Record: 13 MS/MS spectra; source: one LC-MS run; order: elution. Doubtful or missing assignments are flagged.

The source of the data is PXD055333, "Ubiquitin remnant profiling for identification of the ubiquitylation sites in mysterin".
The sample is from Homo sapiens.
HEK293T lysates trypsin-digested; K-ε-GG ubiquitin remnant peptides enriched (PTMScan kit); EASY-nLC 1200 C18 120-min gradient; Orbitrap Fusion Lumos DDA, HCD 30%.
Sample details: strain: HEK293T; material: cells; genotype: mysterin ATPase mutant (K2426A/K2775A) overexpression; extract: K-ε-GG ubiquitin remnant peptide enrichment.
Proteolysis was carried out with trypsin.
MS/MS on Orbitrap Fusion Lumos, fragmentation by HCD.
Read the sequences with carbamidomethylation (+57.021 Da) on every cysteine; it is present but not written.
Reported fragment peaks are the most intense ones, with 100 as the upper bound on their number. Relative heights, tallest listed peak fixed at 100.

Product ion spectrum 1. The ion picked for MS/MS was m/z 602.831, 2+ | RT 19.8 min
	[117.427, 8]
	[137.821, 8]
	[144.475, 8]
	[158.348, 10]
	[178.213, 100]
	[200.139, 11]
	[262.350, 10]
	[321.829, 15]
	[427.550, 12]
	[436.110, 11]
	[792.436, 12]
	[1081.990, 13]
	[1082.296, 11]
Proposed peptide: VAELHK(gg)THR, probability 0.60
Identified fragments:
b(6)	792.44

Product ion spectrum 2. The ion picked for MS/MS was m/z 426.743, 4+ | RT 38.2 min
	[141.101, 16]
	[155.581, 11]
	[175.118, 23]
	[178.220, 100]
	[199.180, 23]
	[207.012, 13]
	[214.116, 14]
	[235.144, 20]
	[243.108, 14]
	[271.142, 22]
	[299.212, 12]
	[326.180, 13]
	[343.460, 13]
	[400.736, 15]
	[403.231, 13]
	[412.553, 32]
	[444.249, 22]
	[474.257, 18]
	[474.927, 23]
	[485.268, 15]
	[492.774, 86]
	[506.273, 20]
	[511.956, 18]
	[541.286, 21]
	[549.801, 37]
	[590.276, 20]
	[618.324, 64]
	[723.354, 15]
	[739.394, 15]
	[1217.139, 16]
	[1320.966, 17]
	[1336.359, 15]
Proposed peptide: LLK(gg)HNPSQRPMLR, probability 0.99
Modifications: a diglycine remnant of ubiquitin on K3
Elemental formula: C73H126N26O19S
Bonds covered: 7 of 12
Order not fixed by the main ion series: Q8-L12
Identified fragments:
y(1)	175.12
a(2)	199.18
y(6) 2+	400.74
y(10) 3+	412.55
y(7) 2+	444.25
y(8) 2+	492.77
y(9)-NH3 2+	541.29
y(9) 2+	549.80
y(10) 2+	618.32
y(11) 2+	739.39

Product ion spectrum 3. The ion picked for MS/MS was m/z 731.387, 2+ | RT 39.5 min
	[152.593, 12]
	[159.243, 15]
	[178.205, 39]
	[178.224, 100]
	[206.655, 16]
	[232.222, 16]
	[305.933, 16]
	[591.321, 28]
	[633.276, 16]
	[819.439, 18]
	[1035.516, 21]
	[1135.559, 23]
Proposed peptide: LVNTSENLSK(gg)SR, probability 0.60
Identified fragments:
y(4)	591.32
y(9)	1135.56

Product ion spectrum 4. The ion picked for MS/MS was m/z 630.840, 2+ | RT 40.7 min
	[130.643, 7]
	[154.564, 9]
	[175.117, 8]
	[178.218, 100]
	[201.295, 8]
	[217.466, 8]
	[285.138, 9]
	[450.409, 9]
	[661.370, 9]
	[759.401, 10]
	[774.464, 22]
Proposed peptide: GGEDKLK(gg)MIR, probability 0.90
Modifications: a diglycine remnant of ubiquitin on K7
Elemental formula: C52H93N17O17S
Bonds covered: 3 of 9
Order not fixed by the main ion series: G1-K5, K7-I9
Identified fragments:
y(1)	175.12
y(4)	661.37
y(5)	774.46

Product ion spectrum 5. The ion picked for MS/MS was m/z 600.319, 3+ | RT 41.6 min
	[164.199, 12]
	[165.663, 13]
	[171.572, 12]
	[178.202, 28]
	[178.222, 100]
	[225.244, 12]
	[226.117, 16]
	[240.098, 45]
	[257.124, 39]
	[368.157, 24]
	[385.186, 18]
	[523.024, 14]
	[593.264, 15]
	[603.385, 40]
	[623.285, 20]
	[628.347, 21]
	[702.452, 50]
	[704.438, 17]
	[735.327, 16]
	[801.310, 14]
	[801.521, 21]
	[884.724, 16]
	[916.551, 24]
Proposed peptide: QQQQQQNDVVK(gg)LTK, probability 0.90
Modifications: a diglycine remnant of ubiquitin on K11
Elemental formula: C74H127N25O27
Bonds covered: 6 of 13
Order not fixed by the main ion series: Q4-N7, K11-K14
Identified fragments:
b(2)-NH3	240.10
b(2)	257.12
b(3)-NH3	368.16
b(3)	385.19
y(4)	603.39
b(5)-H2O	623.29
y(5)	702.45
y(6)	801.52
y(7)	916.55

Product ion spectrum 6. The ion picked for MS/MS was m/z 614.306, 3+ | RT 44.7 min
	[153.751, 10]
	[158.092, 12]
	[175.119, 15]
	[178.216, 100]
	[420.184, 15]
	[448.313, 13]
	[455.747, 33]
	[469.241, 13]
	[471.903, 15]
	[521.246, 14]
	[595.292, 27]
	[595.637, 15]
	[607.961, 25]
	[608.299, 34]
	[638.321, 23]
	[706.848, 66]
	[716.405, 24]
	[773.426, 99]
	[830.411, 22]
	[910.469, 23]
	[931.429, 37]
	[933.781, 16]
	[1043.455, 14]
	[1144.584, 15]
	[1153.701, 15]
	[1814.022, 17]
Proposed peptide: K(gg)WHMAYHGSNVAAVR, probability 0.99
Modifications: a diglycine remnant of ubiquitin on K1
Elemental formula: C81H121N27O21S
Bonds covered: 7 of 14
Order not fixed by the main ion series: K1-W2, A5-Y6, S9-V14
Identified fragments:
y(1)-NH3	158.09
y(1)	175.12
y(9) 2+	455.75
parent-H2O 3+	608.30
y(12) 2+	638.32
y(13) 2+	706.85
y(7)	716.41
y(8)	773.43
b(6)	931.43
y(11)	1144.58

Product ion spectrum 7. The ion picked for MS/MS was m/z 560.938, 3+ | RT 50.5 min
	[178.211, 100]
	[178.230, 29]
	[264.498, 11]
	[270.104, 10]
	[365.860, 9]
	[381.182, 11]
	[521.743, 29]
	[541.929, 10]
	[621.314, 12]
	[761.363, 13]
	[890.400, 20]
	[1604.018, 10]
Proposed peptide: K(gg)SNFSLEDFQHSK, probability 0.60
Identified fragments:
y(6) 2+	381.18
y(6)	761.36
y(7)	890.40

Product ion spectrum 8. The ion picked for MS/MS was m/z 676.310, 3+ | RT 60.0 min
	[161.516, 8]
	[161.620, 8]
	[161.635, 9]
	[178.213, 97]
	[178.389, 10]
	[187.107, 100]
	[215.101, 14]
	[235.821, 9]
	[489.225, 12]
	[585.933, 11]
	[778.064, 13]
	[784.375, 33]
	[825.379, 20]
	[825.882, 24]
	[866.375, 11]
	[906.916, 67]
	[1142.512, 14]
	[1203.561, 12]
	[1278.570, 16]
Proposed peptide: DVYK(gg)EHFQDDVFNEK, probability 0.90
Modifications: a diglycine remnant of ubiquitin on K4
Elemental formula: C90H127N23O31
Bonds covered: 3 of 14
Order not fixed by the main ion series: D1-V2, K4-E5, H6-K15
Identified fragments:
a(2)	187.11
b(2)	215.10
y(12) 2+	825.38
y(12) 2+ isotope	825.88
y(13) 2+	906.92
y(10)	1278.57

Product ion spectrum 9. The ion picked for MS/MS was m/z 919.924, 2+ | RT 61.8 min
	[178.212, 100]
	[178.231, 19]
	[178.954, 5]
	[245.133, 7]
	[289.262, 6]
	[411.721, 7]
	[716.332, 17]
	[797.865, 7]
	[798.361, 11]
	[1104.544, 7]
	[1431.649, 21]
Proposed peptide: LMYPDDDEAMLQK(gg)R, probability 0.60
Identified fragments:
b(2)	245.13
y(11) 2+	716.33
y(12) 2+	797.87
y(12) 2+ isotope	798.36
y(8)	1104.54
y(11)	1431.65

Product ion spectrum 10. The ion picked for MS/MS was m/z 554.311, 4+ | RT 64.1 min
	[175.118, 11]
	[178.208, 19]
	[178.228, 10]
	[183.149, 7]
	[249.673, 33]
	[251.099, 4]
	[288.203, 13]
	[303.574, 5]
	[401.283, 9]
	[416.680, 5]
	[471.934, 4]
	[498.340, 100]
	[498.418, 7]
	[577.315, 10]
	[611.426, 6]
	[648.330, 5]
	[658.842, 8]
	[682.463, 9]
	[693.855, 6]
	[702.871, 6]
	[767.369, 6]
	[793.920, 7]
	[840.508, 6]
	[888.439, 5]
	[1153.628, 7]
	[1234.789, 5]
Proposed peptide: KGK(gg)VLAQQGEYSEAIPILR, probability 0.45 or K(gg)GKVLAQQGEYSEAIPILR, probability 0.45
Positional isomers that this scan does not fully resolve.
Identified fragments under the best match:
y(1)	175.12
y(4) 2+	249.67
y(2)	288.20
y(3)	401.28
y(4)	498.34
b(10) 2+	577.32
y(5)	611.43
b(11) 2+	658.84
y(6)	682.46
b(12)-NH3 2+	693.86
b(10)	1153.63

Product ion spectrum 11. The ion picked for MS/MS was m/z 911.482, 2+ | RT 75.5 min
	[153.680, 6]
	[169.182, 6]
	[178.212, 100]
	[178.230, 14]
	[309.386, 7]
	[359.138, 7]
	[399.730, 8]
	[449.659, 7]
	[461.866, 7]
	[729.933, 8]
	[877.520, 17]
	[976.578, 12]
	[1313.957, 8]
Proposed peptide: MSQEK(gg)QVTVLELFR, probability 0.60
Identified fragments:
y(7)	877.52
y(8)	976.58

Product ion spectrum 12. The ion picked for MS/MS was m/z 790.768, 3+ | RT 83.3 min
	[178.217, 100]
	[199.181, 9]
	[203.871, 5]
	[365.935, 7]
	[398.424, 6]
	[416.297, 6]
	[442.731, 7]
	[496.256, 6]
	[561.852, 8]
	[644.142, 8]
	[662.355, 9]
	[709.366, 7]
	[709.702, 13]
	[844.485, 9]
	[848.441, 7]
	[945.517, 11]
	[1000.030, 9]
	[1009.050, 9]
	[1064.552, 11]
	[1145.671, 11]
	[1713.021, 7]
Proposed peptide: LLQQEEEIK(gg)SLTAEIDRLK, probability 0.60
Identified fragments:
a(2)	199.18
y(3)	416.30
y(7)	844.49
y(16)-NH3 2+	1000.03
y(10)	1145.67

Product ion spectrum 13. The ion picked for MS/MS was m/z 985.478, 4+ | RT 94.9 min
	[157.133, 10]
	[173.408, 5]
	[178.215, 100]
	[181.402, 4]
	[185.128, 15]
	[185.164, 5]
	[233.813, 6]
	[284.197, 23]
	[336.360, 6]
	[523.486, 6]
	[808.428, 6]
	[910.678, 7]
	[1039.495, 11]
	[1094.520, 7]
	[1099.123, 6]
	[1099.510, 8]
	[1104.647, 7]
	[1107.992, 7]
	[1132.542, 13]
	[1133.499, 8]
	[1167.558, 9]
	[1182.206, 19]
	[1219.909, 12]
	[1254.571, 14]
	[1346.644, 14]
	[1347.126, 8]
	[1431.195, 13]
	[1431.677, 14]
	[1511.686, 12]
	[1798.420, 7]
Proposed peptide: AIVLFTSDACGLSDVAHVESLQEK(gg)SQCALEEYVR, probability 0.60
Identified fragments:
a(2)	157.13
b(2)	185.13
b(3)	284.20
y(6)	808.43
y(8)	1039.50
y(29) 3+	1132.54
y(9)	1167.56
y(10)	1254.57
y(24) 2+	1431.20